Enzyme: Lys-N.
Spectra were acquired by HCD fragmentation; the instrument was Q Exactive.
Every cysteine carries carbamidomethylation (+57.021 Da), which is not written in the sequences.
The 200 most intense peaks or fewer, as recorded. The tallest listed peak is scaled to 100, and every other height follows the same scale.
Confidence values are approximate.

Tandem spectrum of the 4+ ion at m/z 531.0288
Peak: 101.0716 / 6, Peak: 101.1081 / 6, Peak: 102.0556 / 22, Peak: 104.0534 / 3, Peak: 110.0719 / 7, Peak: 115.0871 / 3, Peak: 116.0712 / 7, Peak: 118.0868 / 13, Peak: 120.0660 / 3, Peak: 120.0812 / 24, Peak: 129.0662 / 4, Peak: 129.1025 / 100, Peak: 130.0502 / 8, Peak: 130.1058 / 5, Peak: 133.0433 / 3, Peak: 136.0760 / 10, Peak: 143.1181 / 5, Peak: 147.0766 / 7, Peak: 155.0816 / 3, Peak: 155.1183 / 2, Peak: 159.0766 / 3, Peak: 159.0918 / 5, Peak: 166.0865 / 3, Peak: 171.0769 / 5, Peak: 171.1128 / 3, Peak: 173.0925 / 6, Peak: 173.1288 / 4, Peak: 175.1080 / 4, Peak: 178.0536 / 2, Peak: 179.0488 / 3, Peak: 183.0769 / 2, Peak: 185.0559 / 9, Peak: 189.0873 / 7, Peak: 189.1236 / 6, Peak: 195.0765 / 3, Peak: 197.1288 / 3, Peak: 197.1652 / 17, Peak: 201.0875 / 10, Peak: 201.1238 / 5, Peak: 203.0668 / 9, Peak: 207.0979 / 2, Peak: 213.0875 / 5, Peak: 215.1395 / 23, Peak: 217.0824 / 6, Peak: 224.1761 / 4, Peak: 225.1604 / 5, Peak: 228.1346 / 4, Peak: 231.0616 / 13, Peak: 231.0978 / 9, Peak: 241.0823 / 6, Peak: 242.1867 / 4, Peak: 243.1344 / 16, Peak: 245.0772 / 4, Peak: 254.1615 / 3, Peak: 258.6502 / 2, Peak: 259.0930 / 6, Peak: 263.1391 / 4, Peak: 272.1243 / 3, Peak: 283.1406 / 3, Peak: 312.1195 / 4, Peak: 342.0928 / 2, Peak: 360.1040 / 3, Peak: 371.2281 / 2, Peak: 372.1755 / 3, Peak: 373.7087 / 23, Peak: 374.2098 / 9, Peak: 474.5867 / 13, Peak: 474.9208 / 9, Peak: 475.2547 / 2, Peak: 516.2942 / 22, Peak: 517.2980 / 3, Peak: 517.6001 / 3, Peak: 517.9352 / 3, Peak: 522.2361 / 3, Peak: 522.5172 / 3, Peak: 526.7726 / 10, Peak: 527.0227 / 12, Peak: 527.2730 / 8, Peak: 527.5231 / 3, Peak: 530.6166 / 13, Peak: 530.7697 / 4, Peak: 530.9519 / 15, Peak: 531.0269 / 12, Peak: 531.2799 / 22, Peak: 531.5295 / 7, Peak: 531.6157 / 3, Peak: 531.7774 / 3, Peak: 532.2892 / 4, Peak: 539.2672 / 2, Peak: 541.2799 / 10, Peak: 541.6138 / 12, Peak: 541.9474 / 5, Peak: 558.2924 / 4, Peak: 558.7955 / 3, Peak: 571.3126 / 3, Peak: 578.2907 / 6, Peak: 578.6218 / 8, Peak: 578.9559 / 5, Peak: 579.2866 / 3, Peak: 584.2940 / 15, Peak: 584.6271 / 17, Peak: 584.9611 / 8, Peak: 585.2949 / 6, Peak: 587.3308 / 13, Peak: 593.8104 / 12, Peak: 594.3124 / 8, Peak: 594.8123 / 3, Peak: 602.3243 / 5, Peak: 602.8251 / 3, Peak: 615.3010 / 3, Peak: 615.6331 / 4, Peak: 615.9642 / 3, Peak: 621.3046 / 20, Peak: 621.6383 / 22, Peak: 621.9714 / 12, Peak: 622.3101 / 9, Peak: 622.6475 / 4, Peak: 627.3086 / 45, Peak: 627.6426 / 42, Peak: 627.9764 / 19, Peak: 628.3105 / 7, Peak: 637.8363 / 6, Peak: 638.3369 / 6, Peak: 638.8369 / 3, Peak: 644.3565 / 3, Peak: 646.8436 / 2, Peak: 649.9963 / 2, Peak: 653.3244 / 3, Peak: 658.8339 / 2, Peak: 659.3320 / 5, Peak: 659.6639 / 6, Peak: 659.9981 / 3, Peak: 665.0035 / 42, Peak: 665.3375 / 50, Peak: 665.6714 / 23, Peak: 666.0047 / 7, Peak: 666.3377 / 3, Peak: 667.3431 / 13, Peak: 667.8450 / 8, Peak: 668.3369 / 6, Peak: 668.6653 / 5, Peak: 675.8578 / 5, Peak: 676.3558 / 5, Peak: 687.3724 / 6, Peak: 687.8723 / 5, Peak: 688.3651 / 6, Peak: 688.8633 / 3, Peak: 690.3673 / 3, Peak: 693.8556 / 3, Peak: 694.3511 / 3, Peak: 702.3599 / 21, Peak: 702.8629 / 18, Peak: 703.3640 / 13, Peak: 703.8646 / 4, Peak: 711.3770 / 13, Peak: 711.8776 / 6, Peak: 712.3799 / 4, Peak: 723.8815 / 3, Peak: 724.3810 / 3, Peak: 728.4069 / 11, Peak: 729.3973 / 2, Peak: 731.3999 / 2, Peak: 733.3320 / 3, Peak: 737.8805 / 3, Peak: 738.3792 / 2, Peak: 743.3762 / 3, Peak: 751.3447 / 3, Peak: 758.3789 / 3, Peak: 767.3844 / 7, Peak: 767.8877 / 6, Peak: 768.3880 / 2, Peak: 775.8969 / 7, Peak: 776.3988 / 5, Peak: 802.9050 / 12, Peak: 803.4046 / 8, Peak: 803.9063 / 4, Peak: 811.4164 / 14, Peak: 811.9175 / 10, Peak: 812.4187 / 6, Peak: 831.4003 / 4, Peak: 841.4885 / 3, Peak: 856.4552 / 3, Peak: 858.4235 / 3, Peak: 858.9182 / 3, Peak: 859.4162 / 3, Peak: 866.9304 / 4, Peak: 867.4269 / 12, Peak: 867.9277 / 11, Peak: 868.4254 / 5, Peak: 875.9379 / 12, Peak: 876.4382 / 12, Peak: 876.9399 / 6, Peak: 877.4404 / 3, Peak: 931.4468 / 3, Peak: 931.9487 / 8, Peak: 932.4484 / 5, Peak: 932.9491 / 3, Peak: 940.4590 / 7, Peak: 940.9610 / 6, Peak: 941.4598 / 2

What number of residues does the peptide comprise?
The peptide has 18 residues.

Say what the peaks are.
Imm-Q 101.0716, a1 101.1081, Imm-E 102.0556, Imm-M 104.0534, Imm-F 120.0812, y1-H2O 129.0662, y1-NH3 130.0502, y1 147.0766, int AT-H2O 155.0816, int AT 173.0925, int EA-H2O 183.0769, int EA 201.0875, int LE-CO 215.1395, b2-H2O 224.1761, b2-NH3 225.1604, y2-H2O 228.1346, int EE-CO 231.0978, int EE-H2O 241.0823, b2 242.1867, int LE 243.1344, int EE 259.0930, int AEA 272.1243, b3 371.2281, int LEE 372.1755, y6²⁺ 373.7087, y6²⁺ iso1 374.2098, y12³⁺ 474.5867, y12³⁺ iso1 474.9208, y12³⁺ iso2 475.2547, y13³⁺ 517.6001, y13³⁺ iso1 517.9352, parent-NH3⁴⁺ 526.7726, parent-NH3⁴⁺ iso1 527.0227, parent-NH3⁴⁺ iso2 527.2730, parent-NH3⁴⁺ iso3 527.5231, parent⁴⁺ 531.0269, parent⁴⁺ iso1 531.2799, parent⁴⁺ iso2 531.5295, parent⁴⁺ iso3 531.7774, y14³⁺ 541.2799, y14³⁺ iso1 541.6138, y14³⁺ iso2 541.9474, y9-NH3²⁺ 558.2924, y9-NH3²⁺ iso1 558.7955, b5 571.3126, y15³⁺ 584.2940, y15³⁺ iso1 584.6271, y15³⁺ iso2 584.9611, y15³⁺ iso3 585.2949, y10-NH3²⁺ 593.8104, y10-NH3²⁺ iso1 594.3124, y10-NH3²⁺ iso2 594.8123, y10²⁺ 602.3243, y10²⁺ iso1 602.8251, y16³⁺ 627.3086, y16³⁺ iso1 627.6426, y16³⁺ iso2 627.9764, y16³⁺ iso3 628.3105, y17³⁺ 665.0035, y17³⁺ iso1 665.3375, y17³⁺ iso2 665.6714, y17³⁺ iso3 666.0047, y11-NH3²⁺ 667.3431, y11-NH3²⁺ iso1 667.8450, y11²⁺ 675.8578, y11²⁺ iso1 676.3558, y12²⁺ 711.3770, y12²⁺ iso1 711.8776, y12²⁺ iso2 712.3799, y13-NH3²⁺ 767.3844, y13-NH3²⁺ iso1 767.8877, y13-NH3²⁺ iso2 768.3880, y13²⁺ 775.8969, y13²⁺ iso1 776.3988, y14-NH3²⁺ 802.9050, y14-NH3²⁺ iso1 803.4046, y14-NH3²⁺ iso2 803.9063, y14²⁺ 811.4164, y14²⁺ iso1 811.9175, y14²⁺ iso2 812.4187, y7-NH3 858.4235, y15-H2O²⁺ 866.9304, y15-NH3²⁺ 867.4269, y15-NH3²⁺ iso1 867.9277, y15-NH3²⁺ iso2 868.4254, y15²⁺ 875.9379, y15²⁺ iso1 876.4382, y15²⁺ iso2 876.9399, y15²⁺ iso3 877.4404, y16-H2O²⁺ 931.4468, y16-NH3²⁺ 931.9487, y16-NH3²⁺ iso1 932.4484, y16-NH3²⁺ iso2 932.9491, y16²⁺ 940.4590, y16²⁺ iso1 940.9610, y16²⁺ iso2 941.4598

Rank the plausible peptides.
KLEEAEAFATREGRRMVQ, 99%